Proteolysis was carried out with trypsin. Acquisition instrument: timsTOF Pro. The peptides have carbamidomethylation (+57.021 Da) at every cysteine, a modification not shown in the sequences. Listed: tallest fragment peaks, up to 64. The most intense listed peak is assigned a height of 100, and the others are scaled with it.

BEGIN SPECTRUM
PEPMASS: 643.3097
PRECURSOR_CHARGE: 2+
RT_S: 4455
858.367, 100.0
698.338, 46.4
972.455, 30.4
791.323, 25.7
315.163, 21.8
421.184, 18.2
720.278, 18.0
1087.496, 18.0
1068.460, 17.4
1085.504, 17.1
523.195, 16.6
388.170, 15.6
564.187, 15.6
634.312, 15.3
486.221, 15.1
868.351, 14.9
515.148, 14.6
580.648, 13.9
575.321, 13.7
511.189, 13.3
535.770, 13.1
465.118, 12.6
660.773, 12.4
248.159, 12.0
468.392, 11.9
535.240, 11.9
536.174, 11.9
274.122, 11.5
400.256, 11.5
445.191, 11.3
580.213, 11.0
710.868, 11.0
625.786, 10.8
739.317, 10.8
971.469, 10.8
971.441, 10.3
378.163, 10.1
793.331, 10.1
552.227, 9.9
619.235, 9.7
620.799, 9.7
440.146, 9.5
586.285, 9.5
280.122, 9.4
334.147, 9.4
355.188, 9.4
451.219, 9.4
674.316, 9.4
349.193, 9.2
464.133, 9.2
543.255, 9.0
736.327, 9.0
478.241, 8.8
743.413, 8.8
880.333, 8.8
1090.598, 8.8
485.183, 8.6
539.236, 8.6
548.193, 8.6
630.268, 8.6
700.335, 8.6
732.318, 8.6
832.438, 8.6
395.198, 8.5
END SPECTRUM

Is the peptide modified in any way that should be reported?
None.

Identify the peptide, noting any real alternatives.
SLNLCFMAAMK
Probability correct: 0.98

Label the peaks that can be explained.
internal MAA: 274.12
b3: 315.16
y3: 349.19
y8(2+): 486.22
y9(2+): 543.26
prec-H2O(2+): 634.31
y6: 698.34
y7: 858.37
y8: 971.44
y9-NH3: 1068.46
y9: 1085.50